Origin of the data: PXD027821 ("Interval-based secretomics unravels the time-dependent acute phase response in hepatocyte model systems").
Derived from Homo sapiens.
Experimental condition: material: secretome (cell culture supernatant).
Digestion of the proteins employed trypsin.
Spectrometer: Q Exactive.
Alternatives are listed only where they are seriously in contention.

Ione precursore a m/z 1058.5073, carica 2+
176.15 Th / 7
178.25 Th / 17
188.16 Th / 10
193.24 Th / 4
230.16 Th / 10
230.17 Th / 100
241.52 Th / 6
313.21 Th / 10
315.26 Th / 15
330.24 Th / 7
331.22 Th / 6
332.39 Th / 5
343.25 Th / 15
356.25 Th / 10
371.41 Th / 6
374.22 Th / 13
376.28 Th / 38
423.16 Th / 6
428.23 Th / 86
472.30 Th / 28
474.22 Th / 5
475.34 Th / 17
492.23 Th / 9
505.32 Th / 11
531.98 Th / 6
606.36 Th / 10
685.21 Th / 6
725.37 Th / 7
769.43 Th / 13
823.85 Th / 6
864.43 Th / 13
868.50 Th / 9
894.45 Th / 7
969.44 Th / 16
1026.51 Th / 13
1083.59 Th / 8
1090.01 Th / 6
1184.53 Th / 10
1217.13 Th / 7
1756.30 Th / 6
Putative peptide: [TMT6plex]-M[Oxidation]DPAEEDTNVYTEK[TMT6plex], probability 0.95
Formula: C84[13C]8H144N18[15N]2O34S
Order not shown by the fragments: M1-D2, P3-D7, T8-N9
Fragment annotation: 376.28 y1, 505.32 y2, 606.36 y3, 769.43 y4, 868.50 y5, 1083.59 y7, 492.23 b2, 428.23 b2-CH4SO, 474.22 b2-H2O, 725.37 b5-CH4SO, 969.44 b7-CH4SO, 1184.53 b9-CH4SO, 1026.51 prec-CH4SO^2, 230.17 whole tag